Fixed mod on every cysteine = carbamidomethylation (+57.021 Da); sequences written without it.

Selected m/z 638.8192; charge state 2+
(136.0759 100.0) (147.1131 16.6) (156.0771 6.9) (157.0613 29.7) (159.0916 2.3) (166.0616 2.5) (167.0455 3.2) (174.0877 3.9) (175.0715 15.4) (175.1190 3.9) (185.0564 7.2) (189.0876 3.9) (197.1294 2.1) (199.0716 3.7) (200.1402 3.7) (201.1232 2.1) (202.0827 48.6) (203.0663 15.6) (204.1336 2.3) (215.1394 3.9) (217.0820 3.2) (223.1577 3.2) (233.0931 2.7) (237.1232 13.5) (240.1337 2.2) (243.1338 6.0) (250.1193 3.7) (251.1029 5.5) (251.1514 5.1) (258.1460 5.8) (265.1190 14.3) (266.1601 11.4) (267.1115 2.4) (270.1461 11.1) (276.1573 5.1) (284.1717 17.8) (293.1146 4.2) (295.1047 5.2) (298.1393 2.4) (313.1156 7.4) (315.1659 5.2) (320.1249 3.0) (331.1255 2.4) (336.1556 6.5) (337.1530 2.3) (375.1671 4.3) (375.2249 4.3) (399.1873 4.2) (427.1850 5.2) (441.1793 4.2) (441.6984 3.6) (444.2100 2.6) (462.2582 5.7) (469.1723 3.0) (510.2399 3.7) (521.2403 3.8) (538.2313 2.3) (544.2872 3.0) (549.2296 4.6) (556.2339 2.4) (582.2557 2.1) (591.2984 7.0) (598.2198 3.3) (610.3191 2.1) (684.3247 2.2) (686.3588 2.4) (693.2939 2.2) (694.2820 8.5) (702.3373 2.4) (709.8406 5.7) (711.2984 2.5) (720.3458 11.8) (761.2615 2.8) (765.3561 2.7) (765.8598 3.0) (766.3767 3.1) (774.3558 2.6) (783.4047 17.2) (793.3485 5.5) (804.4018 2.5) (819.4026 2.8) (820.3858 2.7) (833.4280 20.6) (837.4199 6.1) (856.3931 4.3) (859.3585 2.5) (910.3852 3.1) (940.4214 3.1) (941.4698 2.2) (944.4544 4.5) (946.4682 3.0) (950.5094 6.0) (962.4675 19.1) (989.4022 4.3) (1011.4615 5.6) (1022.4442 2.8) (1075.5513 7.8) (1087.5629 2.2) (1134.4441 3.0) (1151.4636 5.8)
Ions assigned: y1 +K at 147.1131 | y2 +E at 276.1573 | y3 +V at 375.2249 | y4 +S at 462.2582 | y5 +E at 591.2984 | y6 +E at 720.3458 | y7 +I at 833.4280 | y8 +E at 962.4675 | y9 +I at 1075.5513 | b2 +SN at 202.0827 | b3 +I at 315.1659 | b4 +E at 444.2100 | y2-H2O at 258.1460 | y6-H2O at 702.3373 | y8-H2O at 944.4544 | b2-NH3 at 185.0564 | b3-NH3 at 298.1393 | b4-NH3 at 427.1850 | a2 at 174.0877
Call: SNIEIEESVEK
Confidence in the match: 99%
Calculated monoisotopic mass: 1275.6194 Da
Mass error: +3.5 ppm
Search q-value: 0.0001
Neutral mass: 1275.624 Da
Order not fixed by the main ion series: S1-N2

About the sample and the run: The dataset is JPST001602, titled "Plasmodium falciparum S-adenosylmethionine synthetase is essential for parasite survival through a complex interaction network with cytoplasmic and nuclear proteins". Sample details: organism: Plasmodium falciparum; strain: NF54; extract: streptavidin pull-down of biotinylated proteins; method: nanoLC-MS/MS Orbitrap Exploris 480 DDA positive mode. Protease: trypsin. Fragment ions were generated by HCD.